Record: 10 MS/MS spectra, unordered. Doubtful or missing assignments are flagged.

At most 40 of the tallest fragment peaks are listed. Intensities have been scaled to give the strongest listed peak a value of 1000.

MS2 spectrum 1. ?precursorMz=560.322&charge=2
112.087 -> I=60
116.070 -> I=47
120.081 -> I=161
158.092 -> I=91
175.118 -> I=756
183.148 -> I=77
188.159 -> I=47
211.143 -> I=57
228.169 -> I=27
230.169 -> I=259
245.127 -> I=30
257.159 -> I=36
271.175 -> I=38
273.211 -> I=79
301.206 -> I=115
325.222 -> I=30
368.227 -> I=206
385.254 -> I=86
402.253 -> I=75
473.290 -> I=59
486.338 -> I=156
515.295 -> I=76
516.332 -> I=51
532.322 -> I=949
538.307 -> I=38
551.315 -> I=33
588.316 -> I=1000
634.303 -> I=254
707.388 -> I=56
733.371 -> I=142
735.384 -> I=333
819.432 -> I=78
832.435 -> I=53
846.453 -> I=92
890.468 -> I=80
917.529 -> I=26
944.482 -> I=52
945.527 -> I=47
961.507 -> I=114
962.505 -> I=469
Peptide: (+229.16)-GTMDVLVR
Reliability: 70%
Other candidates: none close
Labelled peaks: Imm-R-NH3 112.087; y1-NH3 158.092; y1 175.118; whole tag 230.169; y2-NH3 257.159; y4 486.338; p-H2O 2+ 551.315; b4 634.303; b5 733.371; b6 846.453; a7 917.529; b7 945.527

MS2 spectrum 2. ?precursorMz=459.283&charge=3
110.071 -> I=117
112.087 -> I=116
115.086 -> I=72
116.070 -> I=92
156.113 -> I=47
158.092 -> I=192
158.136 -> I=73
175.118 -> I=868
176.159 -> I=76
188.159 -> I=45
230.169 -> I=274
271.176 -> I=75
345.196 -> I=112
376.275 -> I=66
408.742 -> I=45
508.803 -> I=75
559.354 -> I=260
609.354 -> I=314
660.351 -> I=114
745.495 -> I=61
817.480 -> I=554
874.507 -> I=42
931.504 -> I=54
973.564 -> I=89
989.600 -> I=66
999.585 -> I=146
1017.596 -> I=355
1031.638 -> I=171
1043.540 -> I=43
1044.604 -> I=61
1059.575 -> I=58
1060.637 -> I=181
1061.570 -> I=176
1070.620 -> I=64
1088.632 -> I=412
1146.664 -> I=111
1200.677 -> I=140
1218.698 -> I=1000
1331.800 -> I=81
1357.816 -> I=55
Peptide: (+229.16)-DK(+229.16)DVTALR
Reliability: 75%
Other candidates: none close
Labelled peaks: Imm-R-NH3 112.087; y1-NH3 158.092; y1 175.118; whole tag 230.169; y2-NH3 271.176; b1 345.196; y5 559.354; b3 817.480; a5 989.600; b5-H2O 999.585; b5 1017.596; y7 1031.638; a6 1060.637; b6-H2O 1070.620; b6 1088.632

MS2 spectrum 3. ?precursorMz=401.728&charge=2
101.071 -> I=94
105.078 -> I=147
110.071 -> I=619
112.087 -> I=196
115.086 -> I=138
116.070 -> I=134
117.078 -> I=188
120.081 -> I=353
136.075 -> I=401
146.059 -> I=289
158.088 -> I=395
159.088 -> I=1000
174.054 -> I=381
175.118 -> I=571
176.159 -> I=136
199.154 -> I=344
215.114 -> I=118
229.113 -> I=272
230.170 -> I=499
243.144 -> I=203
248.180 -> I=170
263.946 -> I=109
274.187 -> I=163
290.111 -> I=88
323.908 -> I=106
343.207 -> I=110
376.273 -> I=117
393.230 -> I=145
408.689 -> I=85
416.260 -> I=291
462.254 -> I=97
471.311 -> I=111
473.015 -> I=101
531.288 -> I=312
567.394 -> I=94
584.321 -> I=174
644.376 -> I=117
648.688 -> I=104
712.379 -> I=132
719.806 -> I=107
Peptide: none found

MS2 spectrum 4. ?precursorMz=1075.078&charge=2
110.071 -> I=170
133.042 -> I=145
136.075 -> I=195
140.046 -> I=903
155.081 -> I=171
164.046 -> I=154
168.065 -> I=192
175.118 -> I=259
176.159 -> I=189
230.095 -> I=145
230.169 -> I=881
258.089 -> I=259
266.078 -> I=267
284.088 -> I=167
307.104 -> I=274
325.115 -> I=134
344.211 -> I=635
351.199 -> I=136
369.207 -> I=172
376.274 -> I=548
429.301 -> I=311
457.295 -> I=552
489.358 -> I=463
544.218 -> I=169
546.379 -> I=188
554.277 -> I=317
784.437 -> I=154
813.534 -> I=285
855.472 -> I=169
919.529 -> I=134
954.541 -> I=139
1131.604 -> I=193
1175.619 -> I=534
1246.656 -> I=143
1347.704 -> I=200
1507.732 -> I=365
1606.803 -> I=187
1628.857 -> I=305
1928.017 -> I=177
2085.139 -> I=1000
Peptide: (+229.16)-NLPTEAVM(+15.99)ESVEDLK(+229.16)
Reliability: 95%
Other candidates: none close
Theoretical neutral mass: 2148.1390 Da | Protein: Stereocilin LRR domain-containing protein (NEMVEDRAFT_v1g200209, A7RPL8) | Position in protein: 369-383
Labelled peaks: whole tag 230.169; b1 344.211; y1 376.274; a2 429.301; b2 457.295; y2 489.358; b5 784.437; b6 855.472; y6 919.529; b7 954.541; y8-CH4SO 1131.604; y10-H2O 1347.704; y13-CH4SO 1628.857

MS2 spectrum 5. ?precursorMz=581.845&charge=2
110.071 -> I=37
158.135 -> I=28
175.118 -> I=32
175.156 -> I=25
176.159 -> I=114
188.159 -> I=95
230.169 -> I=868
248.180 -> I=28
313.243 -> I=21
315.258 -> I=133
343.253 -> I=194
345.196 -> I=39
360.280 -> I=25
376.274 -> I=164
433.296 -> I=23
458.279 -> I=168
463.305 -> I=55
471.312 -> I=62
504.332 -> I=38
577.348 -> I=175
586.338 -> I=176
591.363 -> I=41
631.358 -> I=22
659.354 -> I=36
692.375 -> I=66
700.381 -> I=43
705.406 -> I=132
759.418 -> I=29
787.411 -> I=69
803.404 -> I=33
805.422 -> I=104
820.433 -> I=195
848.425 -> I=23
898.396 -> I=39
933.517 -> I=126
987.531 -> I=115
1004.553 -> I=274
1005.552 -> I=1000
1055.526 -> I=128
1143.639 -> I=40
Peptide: (+229.16)-VENSAGK(+229.16)
Reliability: 70%
Other candidates: (+229.16)-DLSGGQK(+229.16) (15%)
Labelled peaks under the best match: whole tag 230.169; y1 376.274; y2 433.296; b2 458.279; y3 504.332; y4 591.363; a4 631.358; b4 659.354; y5 705.406; a6 759.418; b6 787.411

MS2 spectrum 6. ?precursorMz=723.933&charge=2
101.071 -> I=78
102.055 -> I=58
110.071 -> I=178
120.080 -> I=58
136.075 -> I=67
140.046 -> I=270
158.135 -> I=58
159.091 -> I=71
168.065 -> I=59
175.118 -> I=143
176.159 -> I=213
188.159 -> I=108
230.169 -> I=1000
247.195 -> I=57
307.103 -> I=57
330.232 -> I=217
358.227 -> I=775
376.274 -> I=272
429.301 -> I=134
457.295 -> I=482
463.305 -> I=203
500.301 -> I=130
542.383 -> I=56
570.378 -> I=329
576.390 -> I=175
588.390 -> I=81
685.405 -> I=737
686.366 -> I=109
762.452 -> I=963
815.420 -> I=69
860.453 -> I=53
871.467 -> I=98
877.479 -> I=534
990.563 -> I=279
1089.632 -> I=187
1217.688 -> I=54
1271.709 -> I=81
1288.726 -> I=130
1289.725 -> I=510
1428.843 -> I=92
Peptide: unidentified

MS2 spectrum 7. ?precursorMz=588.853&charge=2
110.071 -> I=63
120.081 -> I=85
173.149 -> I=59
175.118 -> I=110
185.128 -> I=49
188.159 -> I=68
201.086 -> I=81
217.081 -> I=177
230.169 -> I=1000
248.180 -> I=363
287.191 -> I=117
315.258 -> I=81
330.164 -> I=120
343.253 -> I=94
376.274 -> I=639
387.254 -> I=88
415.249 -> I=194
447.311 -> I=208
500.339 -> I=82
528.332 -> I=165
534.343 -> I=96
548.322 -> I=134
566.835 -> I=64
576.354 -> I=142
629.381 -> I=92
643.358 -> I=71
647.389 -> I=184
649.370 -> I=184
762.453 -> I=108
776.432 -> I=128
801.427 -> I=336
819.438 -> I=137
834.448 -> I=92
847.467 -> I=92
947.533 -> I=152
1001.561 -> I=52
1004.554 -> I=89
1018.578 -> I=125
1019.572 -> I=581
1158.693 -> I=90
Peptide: unknown

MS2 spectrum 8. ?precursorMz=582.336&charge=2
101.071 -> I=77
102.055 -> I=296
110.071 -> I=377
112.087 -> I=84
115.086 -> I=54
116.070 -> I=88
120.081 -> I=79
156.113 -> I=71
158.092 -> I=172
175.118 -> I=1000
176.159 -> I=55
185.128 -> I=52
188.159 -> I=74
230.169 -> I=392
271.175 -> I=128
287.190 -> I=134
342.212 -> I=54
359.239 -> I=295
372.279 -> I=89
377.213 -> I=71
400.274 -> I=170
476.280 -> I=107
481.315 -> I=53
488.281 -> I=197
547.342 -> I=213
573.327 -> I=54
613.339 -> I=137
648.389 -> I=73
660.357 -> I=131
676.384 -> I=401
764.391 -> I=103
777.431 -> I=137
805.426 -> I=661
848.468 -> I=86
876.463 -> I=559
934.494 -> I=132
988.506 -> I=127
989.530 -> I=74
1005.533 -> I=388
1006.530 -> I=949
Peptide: (+229.16)-GLFEEAIR
Reliability: 98%
Other candidates: none close
Theoretical neutral mass: 1162.6549 Da | Protein: Nuclear pore protein (NEMVEDRAFT_v1g242660, A7S3U8) | Position in protein: 615-622
Labelled peaks: Imm-E 102.055; Imm-R-NH3 112.087; Imm-F 120.081; y1-NH3 158.092; y1 175.118; int. AI 185.128; whole tag 230.169; y2-NH3 271.175; b1 287.190; y3-NH3 342.212; y3 359.239; a2 372.279; b2 400.274; y4 488.281; b3 547.342; p-H2O 2+ 573.327; a4 648.389; b4 676.384; y6 764.391; a5 777.431; b5 805.426; a6 848.468; b6 876.463

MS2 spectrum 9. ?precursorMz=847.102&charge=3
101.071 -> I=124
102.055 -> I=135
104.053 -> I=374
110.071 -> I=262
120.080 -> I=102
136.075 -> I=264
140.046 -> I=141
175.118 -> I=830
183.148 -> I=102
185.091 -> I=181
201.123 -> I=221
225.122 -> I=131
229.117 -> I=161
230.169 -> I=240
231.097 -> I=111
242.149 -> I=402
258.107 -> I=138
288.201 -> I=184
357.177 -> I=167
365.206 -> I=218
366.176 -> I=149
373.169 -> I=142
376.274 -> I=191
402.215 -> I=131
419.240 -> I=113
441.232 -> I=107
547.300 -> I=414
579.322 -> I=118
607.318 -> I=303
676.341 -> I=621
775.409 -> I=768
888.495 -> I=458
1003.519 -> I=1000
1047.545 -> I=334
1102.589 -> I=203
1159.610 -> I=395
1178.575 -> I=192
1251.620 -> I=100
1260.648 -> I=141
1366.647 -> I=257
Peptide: (+229.16)-IRDDIMYDDLSDELAILGSR
Reliability: 55%
Other candidates: (+229.16)-SM(+15.99)WFRASQRSEILPDTVDR (5%)
Labelled peaks under the best match: Imm-E 102.055; Imm-M 104.053; Imm-Y 136.075; y1 175.118; whole tag 230.169; b4 2+ 365.206; b8 1251.620; b9 1366.647

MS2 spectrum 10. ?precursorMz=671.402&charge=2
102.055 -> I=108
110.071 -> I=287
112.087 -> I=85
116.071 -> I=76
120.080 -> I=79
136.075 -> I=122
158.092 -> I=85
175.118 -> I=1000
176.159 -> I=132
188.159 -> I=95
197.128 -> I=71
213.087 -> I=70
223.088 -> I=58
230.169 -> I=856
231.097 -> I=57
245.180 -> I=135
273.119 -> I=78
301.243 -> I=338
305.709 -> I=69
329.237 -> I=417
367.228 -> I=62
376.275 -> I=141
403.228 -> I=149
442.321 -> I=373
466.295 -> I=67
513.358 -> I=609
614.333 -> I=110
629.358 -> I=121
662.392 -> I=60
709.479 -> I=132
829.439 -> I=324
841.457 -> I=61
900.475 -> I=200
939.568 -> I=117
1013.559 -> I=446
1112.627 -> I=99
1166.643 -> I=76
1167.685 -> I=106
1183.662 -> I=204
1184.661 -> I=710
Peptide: (+229.16)-VLAPVTELDR
Reliability: 95%
Other candidates: none close
Theoretical neutral mass: 1340.7867 Da | Protein: AP complex subunit sigma (NEMVEDRAFT_v1g114561, A7SDU6) | Position in protein: 131-140
Labelled peaks: Imm-E 102.055; Imm-R-NH3 112.087; y1-NH3 158.092; y1 175.118; int. PV 197.128; int. TE-H2O 213.087; whole tag 230.169; int. TE 231.097; y2-NH3 273.119; a1 301.243; b1 329.237; y3 403.228; b2 442.321; b3 513.358; p-H2O 2+ 662.392; b5 709.479; y7 829.439; y8 900.475; b7 939.568; y9 1013.559; b9 1167.685

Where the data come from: Species of origin: Nematostella vectensis. Mesoglea decellularized with N-lauryl-sarcosinate and water washes; proteins solubilized in 1 M DTT at 90 °C, TCA precipitated, SP3 trypsin digestion, TMT10plex labelling pooled as TMT9plex, offline high pH RP fractionation, LC-MS/MS on Q Exactive. Proteolytic enzyme: trypsin. Data acquired on Q Exactive.